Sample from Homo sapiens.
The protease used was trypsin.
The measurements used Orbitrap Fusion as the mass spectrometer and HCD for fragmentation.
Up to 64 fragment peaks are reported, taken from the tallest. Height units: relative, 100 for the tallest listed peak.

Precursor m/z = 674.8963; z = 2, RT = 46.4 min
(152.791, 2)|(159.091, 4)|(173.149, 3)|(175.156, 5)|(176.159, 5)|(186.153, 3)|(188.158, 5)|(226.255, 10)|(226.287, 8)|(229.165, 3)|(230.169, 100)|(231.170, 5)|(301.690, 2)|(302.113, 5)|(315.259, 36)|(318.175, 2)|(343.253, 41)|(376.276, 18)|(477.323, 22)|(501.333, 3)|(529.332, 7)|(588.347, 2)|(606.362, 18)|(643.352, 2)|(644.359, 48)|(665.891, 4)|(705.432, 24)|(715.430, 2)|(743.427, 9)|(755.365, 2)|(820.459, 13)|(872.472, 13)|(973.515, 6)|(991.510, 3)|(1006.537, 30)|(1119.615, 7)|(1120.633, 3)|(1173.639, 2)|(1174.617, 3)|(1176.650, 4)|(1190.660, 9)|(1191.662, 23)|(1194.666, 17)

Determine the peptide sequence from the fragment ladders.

Precursor m/z 674.8963 at 2+ works out to 1347.778 Da neutral mass.

Beginning at water plus a proton (19.018), read the y ions from the C-terminus:
y1 376.276: +357.258 = K(+229.16)
y2 477.323: +101.047 = T
y3 606.362: +129.039 = E
y4 705.432: +99.070 = V
y5 820.459: +115.027 = D
y6 1006.537: +186.078 = W
Subtracting the last y ion from MH+: 342.25 = L/I with the terminal +229.16

b ladder (N-terminus first), start = proton (1.007):
b1 343.253: +342.246 = L/I with the terminal +229.16
b2 529.332: +186.079 = W
b3 644.359: +115.027 = D
b4 743.427: +99.068 = V
b5 872.472: +129.045 = E
b6 973.515: +101.043 = T
From the last b ion to the whole peptide (MH+ - H2O): 357.26 = K(+229.16)

The assignment is [TMT6plex]-IWDVETK[TMT6plex], and calculation gives its mass as 1347.780 Da. The ladders do not distinguish L from I.

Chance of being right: 99%
Marked peaks: 159.091: imm W; 230.169: whole tag; 302.113: int WD; 315.259: a1+; 343.253: b1+; 376.276: y1+; 477.323: y2+; 501.333: a2+; 529.332: b2+; 606.362: y3+; 644.359: b3+; 665.891: p-H2O++; 705.432: y4+; 715.430: a4+; 743.427: b4+; 820.459: y5+; 872.472: b5+; 973.515: b6+; 1006.537: y6+